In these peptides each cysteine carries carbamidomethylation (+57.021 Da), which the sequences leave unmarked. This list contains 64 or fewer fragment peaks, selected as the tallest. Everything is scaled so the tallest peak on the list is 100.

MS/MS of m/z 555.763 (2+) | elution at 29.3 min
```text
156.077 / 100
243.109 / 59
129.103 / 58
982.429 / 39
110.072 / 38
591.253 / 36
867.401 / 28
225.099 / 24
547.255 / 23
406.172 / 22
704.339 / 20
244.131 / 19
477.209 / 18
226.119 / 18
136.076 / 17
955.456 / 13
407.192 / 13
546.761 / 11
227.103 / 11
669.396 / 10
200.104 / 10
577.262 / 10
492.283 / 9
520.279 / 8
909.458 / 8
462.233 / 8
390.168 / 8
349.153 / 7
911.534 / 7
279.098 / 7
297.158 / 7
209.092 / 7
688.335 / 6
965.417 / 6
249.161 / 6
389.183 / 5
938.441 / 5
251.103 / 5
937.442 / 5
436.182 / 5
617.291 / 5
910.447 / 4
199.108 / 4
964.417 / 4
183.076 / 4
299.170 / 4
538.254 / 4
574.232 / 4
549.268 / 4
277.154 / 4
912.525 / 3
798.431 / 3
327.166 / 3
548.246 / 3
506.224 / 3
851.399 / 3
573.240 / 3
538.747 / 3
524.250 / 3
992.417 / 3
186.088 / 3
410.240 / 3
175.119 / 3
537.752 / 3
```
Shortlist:
#1 KDYINAYSH, probability 0.99
Modifications: none; Chemical formula: C50H71N13O16; Bonds covered: 8 of 8; Organism: Homo sapiens
Explained peaks: 156.077 -> y1; 243.109 -> y2; 406.172 -> y3; 477.209 -> y4; 591.253 -> y5; 704.339 -> y6; 867.401 -> y7; 982.429 -> y8; 244.131 -> b2; 407.192 -> b3; 520.279 -> b4; 955.456 -> b8; 225.099 -> y2-H2O; 573.240 -> y5-H2O; 574.232 -> y5-NH3; 964.417 -> y8-H2O; 226.119 -> b2-H2O; 227.103 -> b2-NH3; 389.183 -> b3-H2O; 390.168 -> b3-NH3; 617.291 -> b5-NH3; 688.335 -> b6-NH3; 851.399 -> b7-NH3; 937.442 -> b8-H2O; 492.283 -> a4; 546.761 -> precursor-H2O^2; 547.255 -> precursor-NH3^2; 186.088 -> int NA; 249.161 -> int YI-CO; 251.103 -> int YS; 277.154 -> int YI; 279.098 -> int DY; 299.170 -> int INA; 349.153 -> int NAY; 436.182 -> int NAYS; 462.233 -> int YINA; 506.224 -> int DYIN; 110.072 -> H immonium; 136.076 -> Y immonium; 938.441 -> b8-H2O 13C

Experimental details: The material is from Homo sapiens. Precursor fragmentation: HCD.